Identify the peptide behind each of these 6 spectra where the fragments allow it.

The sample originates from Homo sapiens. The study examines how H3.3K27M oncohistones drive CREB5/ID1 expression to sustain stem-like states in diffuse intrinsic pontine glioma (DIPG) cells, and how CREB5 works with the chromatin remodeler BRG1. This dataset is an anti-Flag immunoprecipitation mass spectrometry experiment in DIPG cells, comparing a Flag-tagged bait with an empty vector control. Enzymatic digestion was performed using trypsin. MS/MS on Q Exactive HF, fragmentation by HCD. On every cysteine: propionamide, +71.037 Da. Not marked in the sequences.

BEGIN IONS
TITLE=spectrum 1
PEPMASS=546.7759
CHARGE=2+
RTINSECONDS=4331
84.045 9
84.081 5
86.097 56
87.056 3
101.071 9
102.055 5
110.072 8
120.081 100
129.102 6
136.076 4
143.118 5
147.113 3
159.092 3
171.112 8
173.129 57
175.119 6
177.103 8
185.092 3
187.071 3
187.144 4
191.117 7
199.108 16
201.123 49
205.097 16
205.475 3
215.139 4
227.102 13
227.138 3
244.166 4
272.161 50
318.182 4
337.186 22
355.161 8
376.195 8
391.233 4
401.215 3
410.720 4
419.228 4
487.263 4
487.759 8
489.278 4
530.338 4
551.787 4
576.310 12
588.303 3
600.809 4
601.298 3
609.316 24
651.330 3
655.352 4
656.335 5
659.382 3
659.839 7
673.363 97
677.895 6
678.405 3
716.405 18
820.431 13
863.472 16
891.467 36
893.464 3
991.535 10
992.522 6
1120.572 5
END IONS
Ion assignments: no assignments
Matches: no confident match

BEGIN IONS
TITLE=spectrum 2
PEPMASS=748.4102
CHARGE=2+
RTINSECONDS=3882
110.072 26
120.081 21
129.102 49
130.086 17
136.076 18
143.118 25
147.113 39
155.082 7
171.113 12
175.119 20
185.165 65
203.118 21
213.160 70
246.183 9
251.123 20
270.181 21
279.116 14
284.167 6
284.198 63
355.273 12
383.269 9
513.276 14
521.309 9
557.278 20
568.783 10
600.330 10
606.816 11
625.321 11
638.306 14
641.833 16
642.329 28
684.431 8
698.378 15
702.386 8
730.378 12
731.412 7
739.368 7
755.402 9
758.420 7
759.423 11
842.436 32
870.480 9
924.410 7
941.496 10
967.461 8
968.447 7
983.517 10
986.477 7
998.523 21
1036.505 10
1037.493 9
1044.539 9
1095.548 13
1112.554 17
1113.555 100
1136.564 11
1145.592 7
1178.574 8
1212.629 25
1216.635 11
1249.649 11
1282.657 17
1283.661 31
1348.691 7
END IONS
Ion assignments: no assignments
Matches: unidentified

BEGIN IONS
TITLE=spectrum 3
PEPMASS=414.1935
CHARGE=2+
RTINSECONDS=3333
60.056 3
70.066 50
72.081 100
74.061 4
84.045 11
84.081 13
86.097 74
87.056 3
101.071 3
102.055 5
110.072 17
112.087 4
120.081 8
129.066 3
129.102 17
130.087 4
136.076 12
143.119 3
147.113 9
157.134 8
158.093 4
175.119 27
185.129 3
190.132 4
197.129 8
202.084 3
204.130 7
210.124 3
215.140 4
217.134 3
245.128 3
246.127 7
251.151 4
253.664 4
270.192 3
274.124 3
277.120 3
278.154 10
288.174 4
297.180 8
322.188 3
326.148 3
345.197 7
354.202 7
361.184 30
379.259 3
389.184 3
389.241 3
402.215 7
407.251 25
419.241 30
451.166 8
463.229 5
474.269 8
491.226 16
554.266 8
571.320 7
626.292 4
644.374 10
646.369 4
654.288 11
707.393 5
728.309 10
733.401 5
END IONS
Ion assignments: no assignments
Matches: no reliable match

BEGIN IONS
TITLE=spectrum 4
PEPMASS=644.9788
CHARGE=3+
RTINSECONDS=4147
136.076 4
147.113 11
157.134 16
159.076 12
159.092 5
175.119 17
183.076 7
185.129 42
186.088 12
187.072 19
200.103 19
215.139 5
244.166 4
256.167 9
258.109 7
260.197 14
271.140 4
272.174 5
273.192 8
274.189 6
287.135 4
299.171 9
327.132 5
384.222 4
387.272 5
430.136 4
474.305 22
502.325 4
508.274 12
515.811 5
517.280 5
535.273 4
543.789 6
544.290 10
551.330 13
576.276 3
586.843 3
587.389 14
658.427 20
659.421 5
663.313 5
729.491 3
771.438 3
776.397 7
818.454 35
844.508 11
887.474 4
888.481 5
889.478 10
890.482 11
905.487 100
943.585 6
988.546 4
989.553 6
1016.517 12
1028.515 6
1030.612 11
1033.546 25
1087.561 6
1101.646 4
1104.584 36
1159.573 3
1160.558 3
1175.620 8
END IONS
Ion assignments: no assignments
Matches: no peptide assigned

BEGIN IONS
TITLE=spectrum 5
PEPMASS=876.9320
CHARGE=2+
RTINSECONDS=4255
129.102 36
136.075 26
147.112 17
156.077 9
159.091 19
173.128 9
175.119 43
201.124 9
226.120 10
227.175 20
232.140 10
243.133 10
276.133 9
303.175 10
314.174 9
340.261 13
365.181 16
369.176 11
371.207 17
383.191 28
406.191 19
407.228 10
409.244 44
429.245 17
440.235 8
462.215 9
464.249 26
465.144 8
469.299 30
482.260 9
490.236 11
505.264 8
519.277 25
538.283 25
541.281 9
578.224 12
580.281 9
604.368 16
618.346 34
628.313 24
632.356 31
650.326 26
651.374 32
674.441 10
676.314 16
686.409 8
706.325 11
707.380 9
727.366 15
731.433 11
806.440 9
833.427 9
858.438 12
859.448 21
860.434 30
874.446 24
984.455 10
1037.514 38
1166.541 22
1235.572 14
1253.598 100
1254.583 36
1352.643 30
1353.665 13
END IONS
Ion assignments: no assignments
Matches: no reliable match

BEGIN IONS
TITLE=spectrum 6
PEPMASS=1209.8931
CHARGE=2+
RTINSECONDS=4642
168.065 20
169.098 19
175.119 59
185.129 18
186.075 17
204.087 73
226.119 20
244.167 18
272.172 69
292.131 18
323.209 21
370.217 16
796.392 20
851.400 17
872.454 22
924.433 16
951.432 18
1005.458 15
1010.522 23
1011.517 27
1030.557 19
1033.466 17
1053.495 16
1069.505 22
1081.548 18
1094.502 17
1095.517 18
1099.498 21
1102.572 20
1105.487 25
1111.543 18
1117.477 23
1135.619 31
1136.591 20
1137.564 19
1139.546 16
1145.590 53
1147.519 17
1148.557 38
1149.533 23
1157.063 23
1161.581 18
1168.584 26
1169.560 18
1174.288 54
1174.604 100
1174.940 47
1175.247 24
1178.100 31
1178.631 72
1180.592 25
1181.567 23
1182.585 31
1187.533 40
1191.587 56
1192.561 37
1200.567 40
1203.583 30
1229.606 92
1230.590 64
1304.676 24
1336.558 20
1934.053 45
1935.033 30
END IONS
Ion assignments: no assignments
Matches: no confident match